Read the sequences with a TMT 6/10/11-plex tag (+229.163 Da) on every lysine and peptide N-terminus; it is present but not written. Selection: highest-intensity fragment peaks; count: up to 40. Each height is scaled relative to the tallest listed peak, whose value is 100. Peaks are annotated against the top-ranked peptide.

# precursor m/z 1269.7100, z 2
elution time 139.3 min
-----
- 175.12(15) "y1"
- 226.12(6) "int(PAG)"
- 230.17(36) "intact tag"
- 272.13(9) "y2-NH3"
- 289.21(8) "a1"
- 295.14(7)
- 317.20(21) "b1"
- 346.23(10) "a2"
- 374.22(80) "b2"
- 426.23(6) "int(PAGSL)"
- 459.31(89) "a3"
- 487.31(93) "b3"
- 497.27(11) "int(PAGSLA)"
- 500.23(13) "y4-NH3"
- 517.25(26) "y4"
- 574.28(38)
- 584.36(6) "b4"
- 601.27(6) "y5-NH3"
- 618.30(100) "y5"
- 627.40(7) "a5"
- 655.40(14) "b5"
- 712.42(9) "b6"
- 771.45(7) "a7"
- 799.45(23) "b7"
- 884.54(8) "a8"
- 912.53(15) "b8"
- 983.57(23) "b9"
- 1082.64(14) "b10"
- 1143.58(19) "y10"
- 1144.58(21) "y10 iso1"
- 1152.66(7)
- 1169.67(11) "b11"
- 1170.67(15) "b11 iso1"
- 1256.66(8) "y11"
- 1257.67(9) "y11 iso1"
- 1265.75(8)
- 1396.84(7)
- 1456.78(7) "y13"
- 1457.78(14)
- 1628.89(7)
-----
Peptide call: SGLPAGSLAVSILPVTLDTPMNR (prob. 99%)
PTMs: only the fixed ones
Chemical formula: C109[13C]4H193N28[15N]O34S
Precursor mass error: -1.4 ppm
Explained intensity: 90%
Bond coverage: 16 of 22
From protein: Dihydropteridine reductase (Dhpr, Q9VSU6)

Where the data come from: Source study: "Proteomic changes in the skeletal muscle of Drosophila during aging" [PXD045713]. Species: Drosophila melanogaster. Sample details: run type: fraction series; strain: w1118; material: thorax (skeletal muscle), male; mixed conditions: age 1 week and 8 weeks; fraction: 8. The protease used was trypsin. Measured on Orbitrap Fusion (HCD).